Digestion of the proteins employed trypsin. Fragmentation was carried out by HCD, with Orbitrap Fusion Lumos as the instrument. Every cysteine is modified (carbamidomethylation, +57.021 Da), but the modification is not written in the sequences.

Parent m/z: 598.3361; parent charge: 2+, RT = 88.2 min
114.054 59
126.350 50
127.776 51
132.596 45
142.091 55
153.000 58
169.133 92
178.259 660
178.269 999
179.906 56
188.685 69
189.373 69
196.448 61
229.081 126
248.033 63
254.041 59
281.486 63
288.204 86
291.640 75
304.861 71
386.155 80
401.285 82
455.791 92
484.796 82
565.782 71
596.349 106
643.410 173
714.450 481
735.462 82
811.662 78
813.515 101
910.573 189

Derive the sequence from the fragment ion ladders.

From precursor m/z 598.3361 and charge 2+, the neutral mass comes to 1194.658 Da.

y series, read from the C-terminus, beginning at water plus a proton (19.018):
y2 288.204: +269.186 = a mass that would fit L/I + R
y3 401.285: +113.081 = L/I
y5 643.410: +242.125 = a mass that would fit E + L/I, or K + N
y6 714.450: +71.040 = A
y7 813.515: +99.065 = V
y8 910.573: +97.058 = P
From the last y ion to the intact peptide (MH+): 285.09 = a stretch of undetermined residues

b ions read from the N-terminal end; the starting point is a proton (1.007):
b1 114.054: +113.047 = A with the terminal +42.01
b2 229.081: +115.027 = D

From b 229.081, y 910.573 and the neutral mass: 57.02 = G

So far the sequence reads (ac)-ADGPVA[gap 242.125]L[gap 269.186], with masses in place of the unread parts. Read L as L or I.

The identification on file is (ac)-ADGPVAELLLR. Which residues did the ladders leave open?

242.125 = EL (calculated 242.127)
269.186 = LR (calculated 269.185)
Whole peptide: calculated 1194.661 Da, measured 1194.658.

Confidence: 99%
Ions assigned:
  288.204 y2
  401.285 y3
  643.410 y5
  714.450 y6
  813.515 y7
  910.573 y8
  455.791 y8^2
  114.054 b1
  229.081 b2